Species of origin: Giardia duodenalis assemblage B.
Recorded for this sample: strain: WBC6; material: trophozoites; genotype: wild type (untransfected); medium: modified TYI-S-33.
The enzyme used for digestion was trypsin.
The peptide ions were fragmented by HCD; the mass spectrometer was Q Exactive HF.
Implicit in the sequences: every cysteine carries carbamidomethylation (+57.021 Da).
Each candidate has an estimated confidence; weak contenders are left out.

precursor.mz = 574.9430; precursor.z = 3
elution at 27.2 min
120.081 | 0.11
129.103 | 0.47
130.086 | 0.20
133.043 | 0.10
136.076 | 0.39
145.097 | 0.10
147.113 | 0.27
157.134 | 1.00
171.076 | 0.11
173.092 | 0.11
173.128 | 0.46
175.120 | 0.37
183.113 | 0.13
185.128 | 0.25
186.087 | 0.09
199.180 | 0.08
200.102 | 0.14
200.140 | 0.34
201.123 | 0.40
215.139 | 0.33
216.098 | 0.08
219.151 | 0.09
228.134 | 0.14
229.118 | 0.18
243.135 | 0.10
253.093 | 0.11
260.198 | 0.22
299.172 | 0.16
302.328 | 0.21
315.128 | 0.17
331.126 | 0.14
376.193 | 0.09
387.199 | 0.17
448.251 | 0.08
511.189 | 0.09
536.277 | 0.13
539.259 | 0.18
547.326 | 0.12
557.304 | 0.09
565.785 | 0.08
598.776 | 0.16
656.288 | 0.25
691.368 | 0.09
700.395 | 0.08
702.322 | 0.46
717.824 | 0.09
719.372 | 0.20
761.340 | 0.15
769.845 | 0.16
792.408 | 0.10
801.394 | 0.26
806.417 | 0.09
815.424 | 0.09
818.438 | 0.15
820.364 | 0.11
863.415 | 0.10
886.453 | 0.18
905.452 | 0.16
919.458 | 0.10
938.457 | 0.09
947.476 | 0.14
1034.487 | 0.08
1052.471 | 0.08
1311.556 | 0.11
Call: AINLDGSNHVYYSNR
Certainty: weak
Close rivals: AINIDGSNHVYYSNR - weak
These differ only by I and L, which have the same mass.
Neutral mass: 1721.807 Da
Matched peaks (first sequence): 175.12 [y1+], 376.19 [y3+], 539.26 [y4+], 702.32 [y5+], 801.39 [y6+], 938.46 [y7+], 1052.47 [y8+], 598.78 [y10++], 1311.56 [y11+], 656.29 [y11++], 769.85 [y13++], 185.13 [b2+], 299.17 [b3+], 717.82 [b13++], 1034.49 [y8-H2O+], 761.34 [y13-NH3++], 157.13 [a2+], 136.08 [imm(Y)]